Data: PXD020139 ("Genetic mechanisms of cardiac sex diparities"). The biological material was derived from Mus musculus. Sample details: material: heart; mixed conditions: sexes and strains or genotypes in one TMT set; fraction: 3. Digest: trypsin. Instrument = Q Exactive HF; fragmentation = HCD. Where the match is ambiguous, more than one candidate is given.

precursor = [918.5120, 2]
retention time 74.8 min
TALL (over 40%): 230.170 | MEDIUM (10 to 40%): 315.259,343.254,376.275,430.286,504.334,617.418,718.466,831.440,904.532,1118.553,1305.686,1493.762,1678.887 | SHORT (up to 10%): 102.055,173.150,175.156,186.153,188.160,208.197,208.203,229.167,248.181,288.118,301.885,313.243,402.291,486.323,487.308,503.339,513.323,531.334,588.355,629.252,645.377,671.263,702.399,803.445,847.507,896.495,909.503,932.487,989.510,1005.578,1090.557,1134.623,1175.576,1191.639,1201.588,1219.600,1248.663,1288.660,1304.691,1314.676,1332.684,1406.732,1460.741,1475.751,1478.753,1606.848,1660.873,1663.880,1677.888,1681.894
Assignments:
y1	376.28
y2	504.33
y3	617.42
y4	718.47
y5	847.51
y6	904.53
y7	1005.58
y8	1134.62
y9	1191.64
y10	1248.66
y11	1305.69
y12	1406.73
y13	1493.76
b1	343.25
b2	430.29
b3	531.33
b4	588.36
b5	645.38
b6	702.40
b7	831.44
b8	932.49
b9	989.51
b10	1118.55
b11	1219.60
b12	1332.68
b13	1460.74
y2-H2O	486.32
y2-NH3	487.31
y11-NH3	1288.66
y13-H2O	1475.75
b3-H2O	513.32
b11-H2O	1201.59
b12-H2O	1314.68
a1	315.26
a2	402.29
a3	503.34
a7	803.45
a10	1090.56
a12	1304.69
prec-H2O^2	909.50
GET internal	288.12
imm E	102.06
tag ion	230.17
Match: [+229.1629]-ISTGGGETGETLQK[+229.1629] - 0.99
Calculated monoisotopic mass: 1835.0042 Da
Bonds covered: 13 of 13
Protein: Periostin (Postn, Q62009)